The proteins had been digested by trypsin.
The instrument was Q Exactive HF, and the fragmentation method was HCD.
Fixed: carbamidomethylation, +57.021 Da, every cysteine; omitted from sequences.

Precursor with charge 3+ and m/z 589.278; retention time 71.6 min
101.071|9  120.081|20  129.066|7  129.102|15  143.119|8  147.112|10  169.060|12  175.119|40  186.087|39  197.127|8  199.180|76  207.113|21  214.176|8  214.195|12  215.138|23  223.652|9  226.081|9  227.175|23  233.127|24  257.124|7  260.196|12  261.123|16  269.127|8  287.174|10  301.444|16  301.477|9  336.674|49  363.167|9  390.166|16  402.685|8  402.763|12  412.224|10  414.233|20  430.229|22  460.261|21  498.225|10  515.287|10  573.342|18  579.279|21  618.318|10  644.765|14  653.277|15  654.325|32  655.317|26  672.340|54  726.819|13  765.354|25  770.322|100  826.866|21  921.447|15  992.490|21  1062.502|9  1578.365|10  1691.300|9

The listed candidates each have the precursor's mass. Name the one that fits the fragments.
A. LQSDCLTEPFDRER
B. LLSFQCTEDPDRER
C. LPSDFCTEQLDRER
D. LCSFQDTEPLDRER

B, which is LLSFQCTEDPDRER. Matched fragment ions of the b and y series: 3 for A, 9 for B, 3 for C and 3 for D.

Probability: 0.99
Ions assigned: y12++ at 770.322, a2 at 199.180, y5 at 672.340, y5++ at 336.674, y1 at 175.119, y5-H2O at 654.325, y5-NH3 at 655.317, b2 at 227.175, y13++ at 826.866, y3 at 460.261, immonium F at 120.081, y10++ at 653.277, y10-NH3++ at 644.765, y11++ at 726.819, internal-PDRE at 498.225, internal-SFQ at 363.167, immonium Q at 101.071